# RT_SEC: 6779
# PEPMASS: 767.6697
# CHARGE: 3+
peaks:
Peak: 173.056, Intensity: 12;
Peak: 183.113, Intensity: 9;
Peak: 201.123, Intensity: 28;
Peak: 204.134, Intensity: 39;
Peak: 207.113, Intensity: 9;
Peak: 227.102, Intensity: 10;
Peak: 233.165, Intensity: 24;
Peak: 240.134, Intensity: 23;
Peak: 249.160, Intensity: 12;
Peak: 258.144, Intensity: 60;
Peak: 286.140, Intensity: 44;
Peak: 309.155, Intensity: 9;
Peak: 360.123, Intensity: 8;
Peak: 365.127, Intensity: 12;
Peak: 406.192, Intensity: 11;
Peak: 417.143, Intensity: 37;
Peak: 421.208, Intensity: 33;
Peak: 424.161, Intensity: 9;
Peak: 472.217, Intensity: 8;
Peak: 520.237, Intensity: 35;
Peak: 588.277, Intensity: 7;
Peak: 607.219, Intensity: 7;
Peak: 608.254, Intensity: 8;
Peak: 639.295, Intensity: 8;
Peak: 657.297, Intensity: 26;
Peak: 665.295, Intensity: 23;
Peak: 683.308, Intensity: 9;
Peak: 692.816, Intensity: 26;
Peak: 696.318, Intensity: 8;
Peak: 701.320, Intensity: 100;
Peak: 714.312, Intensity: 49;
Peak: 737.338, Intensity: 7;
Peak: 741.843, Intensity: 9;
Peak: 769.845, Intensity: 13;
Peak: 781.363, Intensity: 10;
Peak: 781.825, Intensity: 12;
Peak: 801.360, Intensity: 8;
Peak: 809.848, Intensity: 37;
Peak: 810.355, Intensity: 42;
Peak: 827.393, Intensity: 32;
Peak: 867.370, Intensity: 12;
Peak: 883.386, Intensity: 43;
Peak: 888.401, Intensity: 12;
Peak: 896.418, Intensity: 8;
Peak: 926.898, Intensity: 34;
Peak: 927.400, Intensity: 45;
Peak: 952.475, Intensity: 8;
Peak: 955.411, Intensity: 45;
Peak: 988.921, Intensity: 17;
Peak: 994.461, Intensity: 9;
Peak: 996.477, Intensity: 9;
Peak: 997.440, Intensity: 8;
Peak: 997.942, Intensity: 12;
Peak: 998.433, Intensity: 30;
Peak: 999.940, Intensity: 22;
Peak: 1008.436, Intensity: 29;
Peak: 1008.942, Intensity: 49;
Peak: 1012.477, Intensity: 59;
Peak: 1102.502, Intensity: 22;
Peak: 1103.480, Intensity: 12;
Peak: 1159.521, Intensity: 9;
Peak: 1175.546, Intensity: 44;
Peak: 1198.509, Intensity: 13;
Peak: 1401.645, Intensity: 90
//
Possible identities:
* GN(deam)LYSFGC(cam)PEYGQLGHNSDGK (very strong, 99%)
Modifications: deamidation on N2 and carbamidomethylation on C8
Monoisotopic mass: 2299.9804 Da
Precursor error: +3.0 ppm
Intensity explained: 66%
Backbone bonds with an ion: 14 of 20
Protein: Protein RCC2 (RCC2, Q9P258)
Protein positions: 273-293
Species: Homo sapiens
Peak annotations:
b2: 173.06
y2: 204.13
int. PE: 227.10
a3: 258.14
b3: 286.14
int. FGC(cam): 365.13
y4: 406.19
y5: 520.24
y11(2+): 588.28
y6-18: 639.30
y6: 657.30
b6-18: 665.30
b6: 683.31
y13-17(2+): 692.82
y7-18: 696.32
y13(2+): 701.32
y7: 714.31
y15(2+): 809.85
y15(2+) isotope: 810.36
y8: 827.39
y16(2+): 883.39
y17(2+): 926.90
y17(2+) isotope: 927.40
y10-18: 994.46
y18(2+): 1008.44
y18(2+) isotope: 1008.94
y10: 1012.48
y11: 1175.55
y13: 1401.65

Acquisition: Material from Homo sapiens was analysed. Experimental condition: material: peripheral blood mononuclear cell nuclear extract; treatment: none (nuclear proteome); extract: nuclear extract, FASP digest; method: label-free, SAX fractionation; fraction: SAX pH 4. Enzyme: trypsin. Fragmentation = HCD.